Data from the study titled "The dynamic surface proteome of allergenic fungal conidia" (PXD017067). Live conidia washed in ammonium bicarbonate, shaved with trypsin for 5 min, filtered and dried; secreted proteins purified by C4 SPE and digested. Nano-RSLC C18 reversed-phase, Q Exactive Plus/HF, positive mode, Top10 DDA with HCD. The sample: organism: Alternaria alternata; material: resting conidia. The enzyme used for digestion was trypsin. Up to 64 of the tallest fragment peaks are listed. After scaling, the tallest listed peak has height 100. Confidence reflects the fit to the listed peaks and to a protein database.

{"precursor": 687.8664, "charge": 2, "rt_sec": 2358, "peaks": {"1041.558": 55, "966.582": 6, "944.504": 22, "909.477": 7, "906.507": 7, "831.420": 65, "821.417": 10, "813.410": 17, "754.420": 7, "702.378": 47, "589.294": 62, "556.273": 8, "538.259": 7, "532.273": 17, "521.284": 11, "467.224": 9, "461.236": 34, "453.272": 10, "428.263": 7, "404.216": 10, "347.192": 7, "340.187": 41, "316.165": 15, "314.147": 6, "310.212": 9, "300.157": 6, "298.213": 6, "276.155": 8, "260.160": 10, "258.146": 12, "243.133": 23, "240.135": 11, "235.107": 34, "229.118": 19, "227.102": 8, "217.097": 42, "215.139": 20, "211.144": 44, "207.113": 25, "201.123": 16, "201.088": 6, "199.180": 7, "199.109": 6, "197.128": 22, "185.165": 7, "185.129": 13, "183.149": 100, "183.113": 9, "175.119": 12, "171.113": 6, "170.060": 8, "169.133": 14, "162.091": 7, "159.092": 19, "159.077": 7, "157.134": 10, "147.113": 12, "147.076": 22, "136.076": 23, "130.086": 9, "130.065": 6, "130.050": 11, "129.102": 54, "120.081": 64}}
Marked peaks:
| m/z | ion |
|---|---|
| 147.113 | y_1 |
| 276.155 | y_2 |
| 347.192 | y_3 |
| 404.216 | y_4 |
| 461.236 | y_5 |
| 532.273 | y_6 |
| 589.294 | y_7 |
| 702.378 | y_8 |
| 831.420 | y_9 |
| 944.504 | y_10 |
| 1041.558 | y_11 |
| 521.284 | y_11++ |
| 235.107 | b_2 |
| 129.102 | y_1-H2O |
| 130.086 | y_1-NH3 |
| 258.146 | y_2-H2O |
| 813.410 | y_9-H2O |
| 217.097 | b_2-H2O |
| 316.165 | b_3-H2O |
| 207.113 | a_2 |
| 169.133 | VP-CO internal |
| 171.113 | LG internal |
| 183.149 | PI-CO internal |
| 197.128 | VP internal |
| 201.088 | AE internal |
| 211.144 | PI internal |
| 215.139 | IE-CO internal |
| 243.133 | IE internal |
| 300.157 | ELG internal |
| 310.212 | VPI internal |
| 340.187 | PIE internal |
| 453.272 | PIEL internal |
| 120.081 | immonium F |
Leading candidate: FSVPIELGAGGAEK (very strong)
PTMs: none; Formula: C62H99N15O20; Theoretical neutral mass: 1373.7191 Da; Mass error: -0.6 ppm; Explained intensity: 75%; Backbone bonds with an ion: 12 of 13; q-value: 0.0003; Protein: Malate dehydrogenase (AA0117_g4160, A0A177DKQ6); Residues: 277-290